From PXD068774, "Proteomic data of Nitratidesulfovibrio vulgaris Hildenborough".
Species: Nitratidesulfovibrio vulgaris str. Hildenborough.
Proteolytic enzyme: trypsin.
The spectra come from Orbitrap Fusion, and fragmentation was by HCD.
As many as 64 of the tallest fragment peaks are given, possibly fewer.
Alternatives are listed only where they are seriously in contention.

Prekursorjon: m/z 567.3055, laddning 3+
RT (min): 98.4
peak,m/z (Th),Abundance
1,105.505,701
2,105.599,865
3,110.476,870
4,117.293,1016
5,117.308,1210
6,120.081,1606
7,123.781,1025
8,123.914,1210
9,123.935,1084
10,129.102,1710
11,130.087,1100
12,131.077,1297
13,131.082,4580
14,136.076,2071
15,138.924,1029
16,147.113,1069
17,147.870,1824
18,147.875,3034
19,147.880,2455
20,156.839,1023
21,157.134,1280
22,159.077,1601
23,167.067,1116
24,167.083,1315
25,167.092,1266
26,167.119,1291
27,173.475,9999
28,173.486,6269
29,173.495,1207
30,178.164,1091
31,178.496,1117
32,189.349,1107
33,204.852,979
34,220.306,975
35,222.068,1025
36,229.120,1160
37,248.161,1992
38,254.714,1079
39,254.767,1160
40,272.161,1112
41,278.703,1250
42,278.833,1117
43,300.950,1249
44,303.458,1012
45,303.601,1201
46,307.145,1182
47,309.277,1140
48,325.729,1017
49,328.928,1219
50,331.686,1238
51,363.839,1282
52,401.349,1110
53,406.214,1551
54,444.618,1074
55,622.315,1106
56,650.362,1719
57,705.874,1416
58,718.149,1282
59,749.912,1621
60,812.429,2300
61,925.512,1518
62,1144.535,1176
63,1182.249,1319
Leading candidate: SALEGAFVLHDNVVTK
Match confidence: 0.90
Matched intensity: 22%
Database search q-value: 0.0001
From protein: Damage-control phosphatase ARMT1-like metal-binding domain-containing protein (DVU_1887, Q72AV3)
Residues: 302-317
Ions assigned: 120.081 = F immonium, 129.102 = y1-18, 130.087 = y1-17, 131.082 = a2, 147.113 = y1, 159.077 = b2, 248.161 = y2, 272.161 = b3, 650.362 = y12(2+), 705.874 = y13-18(2+), 812.429 = y7, 925.512 = y8